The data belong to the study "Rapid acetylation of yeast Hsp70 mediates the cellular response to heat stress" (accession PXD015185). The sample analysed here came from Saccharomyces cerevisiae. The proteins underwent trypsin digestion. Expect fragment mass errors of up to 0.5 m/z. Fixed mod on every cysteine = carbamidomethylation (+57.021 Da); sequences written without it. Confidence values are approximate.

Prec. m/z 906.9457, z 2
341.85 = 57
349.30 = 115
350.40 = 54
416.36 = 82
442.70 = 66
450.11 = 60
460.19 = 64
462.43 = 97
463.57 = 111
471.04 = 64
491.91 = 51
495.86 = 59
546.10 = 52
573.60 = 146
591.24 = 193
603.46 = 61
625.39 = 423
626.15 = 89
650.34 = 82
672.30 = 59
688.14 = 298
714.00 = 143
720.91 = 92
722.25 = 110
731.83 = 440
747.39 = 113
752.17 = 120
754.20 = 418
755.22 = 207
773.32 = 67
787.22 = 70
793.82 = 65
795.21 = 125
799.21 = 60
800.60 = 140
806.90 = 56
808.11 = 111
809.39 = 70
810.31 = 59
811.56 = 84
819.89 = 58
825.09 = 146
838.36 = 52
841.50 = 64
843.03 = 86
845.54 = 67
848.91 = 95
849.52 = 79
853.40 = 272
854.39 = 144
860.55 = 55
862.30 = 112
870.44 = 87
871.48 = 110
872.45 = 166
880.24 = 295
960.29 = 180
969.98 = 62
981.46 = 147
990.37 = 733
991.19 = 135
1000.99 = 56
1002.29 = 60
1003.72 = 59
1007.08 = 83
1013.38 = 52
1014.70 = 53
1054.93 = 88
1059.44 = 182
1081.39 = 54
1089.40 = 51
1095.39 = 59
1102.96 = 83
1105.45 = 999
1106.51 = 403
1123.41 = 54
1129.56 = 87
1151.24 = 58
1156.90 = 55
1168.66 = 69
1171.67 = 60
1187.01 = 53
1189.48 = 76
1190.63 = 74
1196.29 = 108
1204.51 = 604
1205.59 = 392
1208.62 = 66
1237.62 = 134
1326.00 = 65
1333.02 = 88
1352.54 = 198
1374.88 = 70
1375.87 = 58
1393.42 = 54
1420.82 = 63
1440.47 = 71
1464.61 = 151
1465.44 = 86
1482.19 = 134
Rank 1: STYSGLVDHVEYISSR
Chance of being right: 0.99
Close rivals: none
Calculated monoisotopic mass: 1811.8690 Da | Share of listed intensity explained: 46% | Backbone bonds with an ion: 8 of 15 | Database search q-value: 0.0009 | Protein: tRNA (uracil-O(2)-)-methyltransferase (TRM44, Q02648) | Species: Saccharomyces cerevisiae
Assigned peaks:
625.39	y_5+
754.20	y_6+ +E
853.40	y_7+ +V
990.37	y_8+ +H
495.86	y_8++
1105.45	y_9+ +D
1204.51	y_10+ +V
731.83	y_13++ +SGL
960.29	b_9+
1059.44	b_10+ +V
1464.61	b_13+ +EYI
591.24	b_6-H2O+
755.22	y_6+ iso1
854.39	y_7+ iso1
991.19	y_8+ iso1
1106.51	y_9+ iso1
1205.59	y_10+ iso1
1465.44	b_13+ iso1